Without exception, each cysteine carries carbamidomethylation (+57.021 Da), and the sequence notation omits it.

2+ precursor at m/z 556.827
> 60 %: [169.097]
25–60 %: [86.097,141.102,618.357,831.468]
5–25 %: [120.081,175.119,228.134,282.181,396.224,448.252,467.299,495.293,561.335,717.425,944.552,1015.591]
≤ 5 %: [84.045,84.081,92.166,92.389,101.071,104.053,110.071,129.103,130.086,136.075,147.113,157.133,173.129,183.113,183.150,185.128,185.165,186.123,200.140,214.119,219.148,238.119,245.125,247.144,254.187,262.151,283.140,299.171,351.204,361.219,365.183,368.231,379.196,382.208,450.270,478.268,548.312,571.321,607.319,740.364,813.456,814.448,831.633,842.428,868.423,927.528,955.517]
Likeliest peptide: PAINVGLSVSR, 0.99
Molecular formula: C48H85N15O15
Matched intensity: 86%
Backbone bonds with an ion: 10 of 10
Order taken from the database: none
Fragment ions: 86.10 [imm. L/I], 141.10 [a2+], 157.13 [internal-AI-CO], 169.10 [b2+], 175.12 [y1+], 185.13 [internal-AI], 186.12 [internal-NV-CO], 200.14 [internal-IN-CO], 214.12 [internal-NV], 228.13 [internal-IN], 245.13 [y2-NH3+], 254.19 [a3+], 262.15 [y2+], 282.18 [b3+], 299.17 [internal-AIN], 361.22 [y3+], 368.23 [a4+], 379.20 [b4-NH3+], 396.22 [b4+], 448.25 [y4+], 467.30 [a5+], 478.27 [b5-NH3+], 495.29 [b5+], 548.31 [p-NH3++], 561.34 [y5+], 618.36 [y6+], 717.43 [y7+], 813.46 [y8-H2O+], 814.45 [y8-NH3+], 831.47 [y8+], 927.53 [y9-NH3+], 944.55 [y9+], 1015.59 [y10+]

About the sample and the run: The sample was obtained from Mus musculus. Digestion enzyme: trypsin. Instrument and fragmentation method: Q Exactive, HCD.